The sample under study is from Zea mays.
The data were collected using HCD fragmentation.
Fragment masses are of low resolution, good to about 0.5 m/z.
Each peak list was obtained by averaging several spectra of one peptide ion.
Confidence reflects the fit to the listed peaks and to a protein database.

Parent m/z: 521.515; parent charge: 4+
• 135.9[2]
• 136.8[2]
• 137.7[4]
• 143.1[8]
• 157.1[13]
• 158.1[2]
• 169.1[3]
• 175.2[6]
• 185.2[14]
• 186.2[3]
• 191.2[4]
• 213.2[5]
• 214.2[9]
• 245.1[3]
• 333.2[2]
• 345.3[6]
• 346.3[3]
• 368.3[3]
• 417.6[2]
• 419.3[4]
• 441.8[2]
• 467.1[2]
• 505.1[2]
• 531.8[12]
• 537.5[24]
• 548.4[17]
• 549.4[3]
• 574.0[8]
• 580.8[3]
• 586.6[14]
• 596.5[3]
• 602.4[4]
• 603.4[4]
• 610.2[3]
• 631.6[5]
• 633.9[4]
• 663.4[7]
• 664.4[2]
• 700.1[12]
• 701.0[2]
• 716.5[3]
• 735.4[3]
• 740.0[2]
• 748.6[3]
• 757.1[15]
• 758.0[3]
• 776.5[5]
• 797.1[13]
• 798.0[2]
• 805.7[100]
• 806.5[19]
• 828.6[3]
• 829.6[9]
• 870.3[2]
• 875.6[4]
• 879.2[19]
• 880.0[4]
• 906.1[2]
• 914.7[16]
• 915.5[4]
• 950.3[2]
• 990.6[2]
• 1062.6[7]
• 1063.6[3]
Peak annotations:
* 157.1 = y1-H2O or a2
* 175.2 = y1
* 185.2 = b2
* 419.3 = y3
* 537.5 = y13+++
* 548.4 = y4
* 549.4 = y4 13C
* 574.0 = y9++
* 586.6 = y14+++
* 663.4 = y5
* 664.4 = y5 13C
* 700.1 = y11++
* 757.1 = y12++
* 776.5 = y6
* 805.7 = y13++
* 875.6 = y7
* 879.2 = y14++
* 914.7 = y15++
* 990.6 = y8
Top candidate: LAAAFPNHDRDVLDEMLR, 99%
Modifications: none
Monoisotopic mass: 2082.0317 Da
Matched intensity: 60%
Backbone bonds with an ion: 14 of 17
Order taken from the database: L1-A2, H8-D9, M16-L17